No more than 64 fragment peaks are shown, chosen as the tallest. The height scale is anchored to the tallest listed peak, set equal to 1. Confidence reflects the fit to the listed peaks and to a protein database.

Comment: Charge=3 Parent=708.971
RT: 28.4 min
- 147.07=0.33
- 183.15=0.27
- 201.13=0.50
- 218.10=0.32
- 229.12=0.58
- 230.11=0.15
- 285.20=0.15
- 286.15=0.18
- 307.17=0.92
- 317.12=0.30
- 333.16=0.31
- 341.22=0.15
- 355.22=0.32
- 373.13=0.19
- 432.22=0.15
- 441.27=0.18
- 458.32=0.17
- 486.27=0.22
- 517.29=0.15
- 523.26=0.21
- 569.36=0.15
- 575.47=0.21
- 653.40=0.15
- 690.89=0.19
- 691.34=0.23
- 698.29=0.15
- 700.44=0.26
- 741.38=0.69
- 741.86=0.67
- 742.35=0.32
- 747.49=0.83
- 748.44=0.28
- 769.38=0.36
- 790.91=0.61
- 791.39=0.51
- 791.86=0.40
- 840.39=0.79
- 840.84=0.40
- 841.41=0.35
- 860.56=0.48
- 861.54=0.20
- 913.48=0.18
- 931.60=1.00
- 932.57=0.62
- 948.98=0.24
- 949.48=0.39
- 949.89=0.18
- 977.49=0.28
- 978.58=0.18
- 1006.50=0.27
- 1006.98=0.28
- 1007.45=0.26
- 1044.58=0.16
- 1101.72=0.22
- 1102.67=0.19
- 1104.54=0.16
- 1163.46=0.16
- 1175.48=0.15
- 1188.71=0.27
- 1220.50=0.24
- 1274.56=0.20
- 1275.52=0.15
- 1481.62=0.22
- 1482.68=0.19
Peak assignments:
147.07	y1
307.17	y2
569.36	y4
285.20	y4 2+
698.29	y5
769.38	y6
840.39	y7
977.49	y8
1163.46	y9
1220.50	y10
690.89	y11 2+
1481.62	y12
741.38	y12 2+
790.91	y13 2+
840.84	y14 2+
948.98	y16 2+
1006.50	y17 2+
229.12	b2
286.15	b3
201.13	a2
517.29	a5
978.58	y8 M+1
1482.68	y12 M+1
Candidate: LDGC(cam)VVTC(cam)GWHAAEFDC(cam)K [very high]
PTMs: carbamidomethylation on C4, carbamidomethylation on C8 and carbamidomethylation on C17; Monoisotopic mass: 2123.8863 Da; Matched intensity: 39%; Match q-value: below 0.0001; Source protein: Rieske (2Fe-2S) domain protein (Nmar_0308, A9A420); Observed mass: 2123.891 Da

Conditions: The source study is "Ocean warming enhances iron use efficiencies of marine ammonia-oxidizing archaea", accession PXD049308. Sampled organism(s): Nitrosopumilus maritimus SCM1. Digestion was done with trypsin. The instrument was Orbitrap Fusion. Low-resolution MS/MS; allow 0.5 m/z on fragment masses.